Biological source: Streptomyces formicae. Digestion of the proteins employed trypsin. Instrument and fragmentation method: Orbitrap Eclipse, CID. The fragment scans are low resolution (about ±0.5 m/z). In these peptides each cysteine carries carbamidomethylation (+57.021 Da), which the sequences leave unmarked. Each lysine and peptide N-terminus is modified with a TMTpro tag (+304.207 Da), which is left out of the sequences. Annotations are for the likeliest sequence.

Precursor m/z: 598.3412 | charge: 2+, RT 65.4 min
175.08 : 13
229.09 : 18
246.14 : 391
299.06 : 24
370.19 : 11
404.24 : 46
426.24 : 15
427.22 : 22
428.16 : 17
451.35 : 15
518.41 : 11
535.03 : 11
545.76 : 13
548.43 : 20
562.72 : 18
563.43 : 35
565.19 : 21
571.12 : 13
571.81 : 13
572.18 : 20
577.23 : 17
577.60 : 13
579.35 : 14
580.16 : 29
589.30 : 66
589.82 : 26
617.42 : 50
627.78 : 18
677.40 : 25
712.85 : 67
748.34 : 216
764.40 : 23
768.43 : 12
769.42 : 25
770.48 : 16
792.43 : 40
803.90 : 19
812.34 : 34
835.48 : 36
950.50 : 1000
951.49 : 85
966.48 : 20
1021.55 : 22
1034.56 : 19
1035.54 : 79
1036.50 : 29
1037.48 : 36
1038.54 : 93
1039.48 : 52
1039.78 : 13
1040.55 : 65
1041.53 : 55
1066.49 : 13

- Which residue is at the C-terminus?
  Arginine, i.e. R.

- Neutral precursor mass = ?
  It is 1194.668 Da, since (m/z − 1.00728) × 2 gives that value.

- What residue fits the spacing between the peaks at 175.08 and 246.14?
  The gap is 71.06, which matches alanine (A), residue mass 71.04.

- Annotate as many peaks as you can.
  {"175.08": "y1 +R", "246.14": "y2 +A", "792.43": "y7", "404.24": "b1 +V", "617.42": "b3 +NV", "764.40": "b4 +F", "835.48": "b5 +A", "950.50": "b6 +D", "1021.55": "b7 +A", "951.49": "b6 isotope"}

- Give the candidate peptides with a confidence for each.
  VNVFADAR (very strong, 99%)

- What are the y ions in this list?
  y1, y2 and y7.

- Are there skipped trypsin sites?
  It has none.

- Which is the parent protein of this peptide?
  Cell division protein SepF (KY5_6092, A0A291QH20), residues 54 to 61.

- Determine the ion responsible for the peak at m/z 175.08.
  m/z 175.08 corresponds to y1, i.e. the last residue (R), charge 1+.